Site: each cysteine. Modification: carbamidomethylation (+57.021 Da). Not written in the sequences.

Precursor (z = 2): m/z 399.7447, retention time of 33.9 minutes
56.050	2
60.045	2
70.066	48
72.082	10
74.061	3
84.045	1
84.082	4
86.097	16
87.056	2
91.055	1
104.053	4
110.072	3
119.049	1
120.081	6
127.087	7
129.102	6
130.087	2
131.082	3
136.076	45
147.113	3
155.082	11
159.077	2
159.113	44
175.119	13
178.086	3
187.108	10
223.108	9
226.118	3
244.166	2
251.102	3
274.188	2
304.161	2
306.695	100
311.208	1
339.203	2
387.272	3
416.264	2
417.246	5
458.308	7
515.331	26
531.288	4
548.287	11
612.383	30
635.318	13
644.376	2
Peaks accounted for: 60.045 = a1 | 70.066 = P immonium | 72.082 = V immonium | 86.097 = L/I immonium | 127.087 = int PG-28 | 155.082 = int PG | 159.113 = a2 | 175.119 = y1 | 187.108 = b2 | 226.118 = int PGA | 274.188 = y2 | 306.695 = y6^2 | 339.203 = int PGAI | 387.272 = y3 | 458.308 = y4 | 515.331 = y5 | 612.383 = y6
Candidate: SVPGAIVR, 99%
Molecular formula: C35H63N11O10; Monoisotopic mass: 797.4759 Da; Error: -1.4 ppm; Matched intensity: 70%; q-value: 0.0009; Neutral mass: 797.475 Da; Order not shown by the fragments: S1-V2

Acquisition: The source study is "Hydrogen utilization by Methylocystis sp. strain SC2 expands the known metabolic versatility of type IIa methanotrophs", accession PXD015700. Sample organism: Methylocystis hydrogenophila. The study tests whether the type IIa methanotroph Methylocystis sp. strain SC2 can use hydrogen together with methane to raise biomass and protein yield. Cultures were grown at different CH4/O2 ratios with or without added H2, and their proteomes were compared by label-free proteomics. Recorded for this sample: strain: SC2; material: cells. Protease for the digest: trypsin. The instrument was Q Exactive.